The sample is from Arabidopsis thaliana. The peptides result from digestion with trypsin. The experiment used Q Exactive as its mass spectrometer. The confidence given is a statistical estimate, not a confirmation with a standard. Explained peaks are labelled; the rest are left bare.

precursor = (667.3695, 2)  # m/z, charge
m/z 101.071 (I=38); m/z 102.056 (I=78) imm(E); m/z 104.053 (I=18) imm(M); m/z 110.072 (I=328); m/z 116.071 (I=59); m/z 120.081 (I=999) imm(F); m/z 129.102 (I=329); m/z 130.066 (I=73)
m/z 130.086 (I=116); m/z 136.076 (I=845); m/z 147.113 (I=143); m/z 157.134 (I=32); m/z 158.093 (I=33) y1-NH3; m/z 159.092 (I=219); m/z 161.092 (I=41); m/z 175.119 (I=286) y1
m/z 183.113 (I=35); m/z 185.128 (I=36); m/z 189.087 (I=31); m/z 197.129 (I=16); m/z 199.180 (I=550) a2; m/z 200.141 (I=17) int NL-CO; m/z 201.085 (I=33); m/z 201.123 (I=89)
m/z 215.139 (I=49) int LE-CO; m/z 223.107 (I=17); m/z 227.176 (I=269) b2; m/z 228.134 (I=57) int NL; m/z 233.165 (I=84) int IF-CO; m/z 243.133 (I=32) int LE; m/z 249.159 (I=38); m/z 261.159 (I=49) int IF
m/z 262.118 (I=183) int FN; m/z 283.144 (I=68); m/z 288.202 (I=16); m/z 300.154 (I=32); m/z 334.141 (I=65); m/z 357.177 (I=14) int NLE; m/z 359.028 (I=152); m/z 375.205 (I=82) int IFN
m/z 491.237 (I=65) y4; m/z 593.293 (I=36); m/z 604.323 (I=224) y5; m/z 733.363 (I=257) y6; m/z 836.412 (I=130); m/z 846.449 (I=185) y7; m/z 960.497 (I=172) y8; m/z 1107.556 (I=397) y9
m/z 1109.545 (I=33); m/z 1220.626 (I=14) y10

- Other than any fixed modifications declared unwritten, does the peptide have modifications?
  No, none to report.

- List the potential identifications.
  IIFNLELNMAR
Chance of being right: 99%

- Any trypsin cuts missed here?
  Count: 0.